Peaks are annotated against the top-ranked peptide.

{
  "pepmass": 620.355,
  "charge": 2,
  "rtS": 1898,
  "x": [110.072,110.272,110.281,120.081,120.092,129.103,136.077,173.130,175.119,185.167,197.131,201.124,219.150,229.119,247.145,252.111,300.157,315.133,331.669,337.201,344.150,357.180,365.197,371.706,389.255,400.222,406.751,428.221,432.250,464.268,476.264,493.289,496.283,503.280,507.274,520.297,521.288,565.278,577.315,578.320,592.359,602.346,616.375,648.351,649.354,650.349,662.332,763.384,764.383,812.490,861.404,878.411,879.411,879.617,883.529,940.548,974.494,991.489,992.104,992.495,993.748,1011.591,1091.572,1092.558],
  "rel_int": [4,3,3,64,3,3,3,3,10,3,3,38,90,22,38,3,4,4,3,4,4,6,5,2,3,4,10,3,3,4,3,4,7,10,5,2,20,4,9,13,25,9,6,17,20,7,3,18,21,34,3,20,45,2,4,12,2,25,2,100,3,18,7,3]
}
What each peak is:
432.250	y4
503.280	y5 +A
616.375	y6 +I
812.490	y8 +PV
406.751	y8++
883.529	y9 +A
940.548	y10 +G
1011.591	y11 +A
229.119	b2 +DI
300.157	b3 +A
357.180	b4 +G
428.221	b5 +A
129.103	y1-H2O
201.124	a2
400.222	a5
496.283	int. PVIAD
Interpretation: DIAGAPVIADLGK, 99%
Formula: C55H94N14O18; Calculated mass: 1238.6871 Da; Intensity explained: 22%; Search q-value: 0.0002; From protein: DNA segregation ATPase FtsK/SpoIIIE, S-DNA-T family (SAMN02745219_00374, A0A1M6BB59); Location: 394-406; Stretches of unproven order: D1-I2, P6-V7, D10-K13

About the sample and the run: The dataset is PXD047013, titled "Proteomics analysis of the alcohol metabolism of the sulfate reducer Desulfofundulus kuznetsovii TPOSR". Taxonomy: Desulfofundulus sp. TPOSR. Conditions of this sample: strain: TPOSR (DSM 110707); genome: GCF_011393055.1; material: cells; treatment: lactate (20 mM) as electron donor; time: mid-exponential phase. Proteins were digested with trypsin. Which instrument and fragmentation? Orbitrap Exploris 480 and HCD.